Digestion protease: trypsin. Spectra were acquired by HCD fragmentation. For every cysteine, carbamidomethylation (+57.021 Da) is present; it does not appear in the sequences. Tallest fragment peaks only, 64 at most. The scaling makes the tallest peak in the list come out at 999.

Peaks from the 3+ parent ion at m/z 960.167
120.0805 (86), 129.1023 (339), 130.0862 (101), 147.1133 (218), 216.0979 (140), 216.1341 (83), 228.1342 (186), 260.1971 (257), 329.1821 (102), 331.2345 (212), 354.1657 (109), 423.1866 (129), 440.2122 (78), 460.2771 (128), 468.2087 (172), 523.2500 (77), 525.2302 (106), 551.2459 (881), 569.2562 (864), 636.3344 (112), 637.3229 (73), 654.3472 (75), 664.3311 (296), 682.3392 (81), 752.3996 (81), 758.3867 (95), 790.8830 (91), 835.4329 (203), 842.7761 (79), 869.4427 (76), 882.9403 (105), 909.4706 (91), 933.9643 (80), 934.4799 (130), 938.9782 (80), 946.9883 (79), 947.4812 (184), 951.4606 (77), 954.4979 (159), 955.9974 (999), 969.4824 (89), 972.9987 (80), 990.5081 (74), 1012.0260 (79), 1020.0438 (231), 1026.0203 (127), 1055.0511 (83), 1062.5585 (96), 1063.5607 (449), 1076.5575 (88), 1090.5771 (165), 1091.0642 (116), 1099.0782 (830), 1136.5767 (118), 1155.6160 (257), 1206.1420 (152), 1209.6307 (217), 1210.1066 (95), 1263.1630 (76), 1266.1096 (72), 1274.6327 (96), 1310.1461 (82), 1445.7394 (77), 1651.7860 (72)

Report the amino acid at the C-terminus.
K, lysine.

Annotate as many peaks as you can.
| m/z | ion |
|---|---|
| 147.11 | y1 +K |
| 260.20 | y2 +L |
| 331.23 | y3 +A |
| 460.28 | y4 +E |
| 835.43 | y7 +NNF |
| 1062.56 | y9 +QV |
| 1209.63 | y10 +F |
| 1445.74 | y12 +HV |
| 956.00 | y16++ |
| 1020.04 | y17++ +K |
| 1063.56 | y18++ +S |
| 1099.08 | y19++ +A |
| 1155.62 | y20++ +I |
| 1206.14 | y21++ +T |
| 1263.16 | y22++ +N |
| 354.17 | b3 +[Gln->pyro-Glu]-QEL |
| 468.21 | b4 +N |
| 569.26 | b5 +T |
| 682.34 | b6 +I |
| 973.00 | b17++ |
| 1136.58 | b20++ +VNN |
| 1210.11 | b21++ +F |
| 1274.63 | b22++ +E |
| 1310.15 | b23++ +A |
| 129.10 | y1-H2O |
| 130.09 | y1-NH3 |
| 946.99 | y16-H2O++ |
| 947.48 | y16-NH3++ |
| 1055.05 | y18-NH3++ |
| 551.25 | b5-H2O |
| 664.33 | b6-H2O |
| 1266.11 | b22-NH3++ |
| 440.21 | a4 |
| 654.35 | a6 |
| 954.50 | precursor-NH3+++ |
| 216.10 | int NT |
| 216.13 | int SK |
| 228.13 | int LN |
| 329.18 | int LNT |
| 120.08 | immonium F |

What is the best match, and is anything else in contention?
[Gln->pyro-Glu]-QELNTIASKPPRDHVFQVNNFEALK
Posterior probability: 0.99